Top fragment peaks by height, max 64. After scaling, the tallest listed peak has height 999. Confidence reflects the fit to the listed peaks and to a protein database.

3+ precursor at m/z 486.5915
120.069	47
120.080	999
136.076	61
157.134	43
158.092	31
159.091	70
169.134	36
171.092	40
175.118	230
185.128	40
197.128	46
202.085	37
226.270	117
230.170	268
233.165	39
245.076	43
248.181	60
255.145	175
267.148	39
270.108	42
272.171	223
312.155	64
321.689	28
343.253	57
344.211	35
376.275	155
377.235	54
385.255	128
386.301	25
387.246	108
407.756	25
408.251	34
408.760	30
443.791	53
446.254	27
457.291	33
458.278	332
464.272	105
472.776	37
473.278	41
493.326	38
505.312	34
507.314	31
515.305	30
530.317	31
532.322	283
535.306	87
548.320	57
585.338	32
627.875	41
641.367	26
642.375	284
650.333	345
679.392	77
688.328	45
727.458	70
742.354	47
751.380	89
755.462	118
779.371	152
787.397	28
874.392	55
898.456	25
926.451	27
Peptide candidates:
* (+229.16)-FSADEFFIPR [99%]
Modified residues: a TMT 6/10/11-plex tag on the N-terminus
Elemental formula: C67[13C]4H101N14[15N]O18
Monoisotopic mass: 1456.7554 Da
Mass error: -1.8 ppm
Bond coverage: 9 of 9
Protein match: Protein archease (ZBTB8OS, Q8IWT0)
Residues: 100-109
Protein's organism: Homo sapiens
Neutral mass: 1456.753 Da
Explained peaks:
120.069	47 (unassigned)
120.080	999 (immonium F)
136.076	61 (unassigned)
157.134	43 (unassigned)
158.092	31 (y1-NH3)
159.091	70 (unassigned)
169.134	36 (unassigned)
171.092	40 (unassigned)
175.118	230 (y1)
185.128	40 (unassigned)
197.128	46 (unassigned)
202.085	37 (unassigned)
226.270	117 (unassigned)
230.170	268 (tag ion)
233.165	39 (unassigned)
245.076	43 (int. DE)
248.181	60 (unassigned)
255.145	175 (y2-NH3)
267.148	39 (unassigned)
270.108	42 (unassigned)
272.171	223 (y2)
312.155	64 (unassigned)
321.689	28 (unassigned)
343.253	57 (unassigned)
344.211	35 (unassigned)
376.275	155 (unassigned)
377.235	54 (b1)
385.255	128 (y3)
386.301	25 (unassigned)
387.246	108 (unassigned)
407.756	25 (unassigned)
408.251	34 (unassigned)
408.760	30 (unassigned)
443.791	53 (unassigned)
446.254	27 (b2-H2O)
457.291	33 (unassigned)
458.278	332 (unassigned)
464.272	105 (b2)
472.776	37 (unassigned)
473.278	41 (unassigned)
493.326	38 (unassigned)
505.312	34 (unassigned)
507.314	31 (a3)
515.305	30 (unassigned)
530.317	31 (unassigned)
532.322	283 (y4)
535.306	87 (b3)
548.320	57 (unassigned)
585.338	32 (unassigned)
627.875	41 (unassigned)
641.367	26 (unassigned)
642.375	284 (unassigned)
650.333	345 (b4)
679.392	77 (y5)
688.328	45 (unassigned)
727.458	70 (unassigned)
742.354	47 (unassigned)
751.380	89 (a5)
755.462	118 (unassigned)
779.371	152 (b5)
787.397	28 (unassigned)
874.392	55 (unassigned)
898.456	25 (unassigned)
926.451	27 (b6)

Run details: Organism of origin: Homo sapiens. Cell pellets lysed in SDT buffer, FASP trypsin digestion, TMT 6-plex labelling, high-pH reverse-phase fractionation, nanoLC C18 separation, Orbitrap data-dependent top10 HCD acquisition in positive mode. Experimental condition: strain: SaOS-2; material: osteosarcoma cells; tmt mix: MST4 overexpression and empty vector control, three replicates each. Proteolytic enzyme: trypsin. The peptide ions were fragmented by HCD; the mass spectrometer was Orbitrap Fusion.